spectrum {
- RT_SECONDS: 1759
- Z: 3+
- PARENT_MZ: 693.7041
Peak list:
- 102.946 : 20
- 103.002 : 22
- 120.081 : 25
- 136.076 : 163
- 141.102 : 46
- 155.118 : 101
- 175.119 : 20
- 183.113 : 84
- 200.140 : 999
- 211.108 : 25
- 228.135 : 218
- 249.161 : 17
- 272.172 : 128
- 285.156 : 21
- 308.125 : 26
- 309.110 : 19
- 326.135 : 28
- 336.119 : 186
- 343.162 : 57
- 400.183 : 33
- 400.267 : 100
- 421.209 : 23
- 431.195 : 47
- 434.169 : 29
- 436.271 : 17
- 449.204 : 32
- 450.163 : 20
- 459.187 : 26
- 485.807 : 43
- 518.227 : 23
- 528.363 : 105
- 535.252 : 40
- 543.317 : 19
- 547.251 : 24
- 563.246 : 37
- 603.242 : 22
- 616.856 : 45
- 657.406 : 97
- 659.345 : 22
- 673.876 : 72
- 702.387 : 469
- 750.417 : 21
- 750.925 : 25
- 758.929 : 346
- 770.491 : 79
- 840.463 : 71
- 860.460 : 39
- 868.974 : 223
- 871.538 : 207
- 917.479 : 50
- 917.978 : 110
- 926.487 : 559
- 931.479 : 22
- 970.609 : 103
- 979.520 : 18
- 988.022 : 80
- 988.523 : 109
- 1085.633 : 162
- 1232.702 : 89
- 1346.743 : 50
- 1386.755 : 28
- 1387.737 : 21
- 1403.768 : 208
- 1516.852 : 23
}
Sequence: NIDGYIGNFDVTLEKKPR (0.99)
Modifications: none | Calculated monoisotopic mass: 2078.0797 Da | Explained intensity: 87% | Protein match: H(2)/formate:CoB-CoM heterodisulfide,ferredoxin reductase subunit A (hdrA, Q6LWL2) | Residues: 222-239 | Taxon: Methanococcus maripaludis | Observed mass: 2078.090 Da
Annotation: 175.12 (y1); 272.17 (y2); 400.27 (y3); 528.36 (y4); 657.41 (y5); 770.49 (y6); 871.54 (y7); 436.27 (y7²⁺); 970.61 (y8); 485.81 (y8²⁺); 1085.63 (y9); 543.32 (y9²⁺); 1232.70 (y10); 616.86 (y10²⁺); 1346.74 (y11); 673.88 (y11²⁺); 1403.77 (y12); 702.39 (y12²⁺); 1516.85 (y13); 758.93 (y13²⁺); 840.46 (y14²⁺); 868.97 (y15²⁺); 926.49 (y16²⁺); 228.14 (b2); 343.16 (b3); 400.18 (b4); 563.25 (b5); 750.42 (y13-NH3²⁺); 860.46 (y15-NH3²⁺); 917.48 (y16-H2O²⁺); 917.98 (y16-NH3²⁺); 211.11 (b2-NH3); 326.14 (b3-NH3); 200.14 (a2); 535.25 (a5); 285.16 (int. IGN); 336.12 (int. DGY); 434.17 (int. GNFD); 449.20 (int. IDGY); 120.08 (imm. F); 136.08 (imm. Y); 750.93 (y13-NH3²⁺+i)

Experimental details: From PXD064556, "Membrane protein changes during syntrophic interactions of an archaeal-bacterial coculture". Organisms in this study: Nitratidesulfovibrio vulgaris str. Hildenborough and Methanococcus maripaludis S2. The sample: treatment: monoculture; material: whole cells; medium: CCMA medium, anaerobic, 37 °C; time: stationary phase. Enzyme: trypsin. Instrument: Orbitrap Exploris 480, HCD.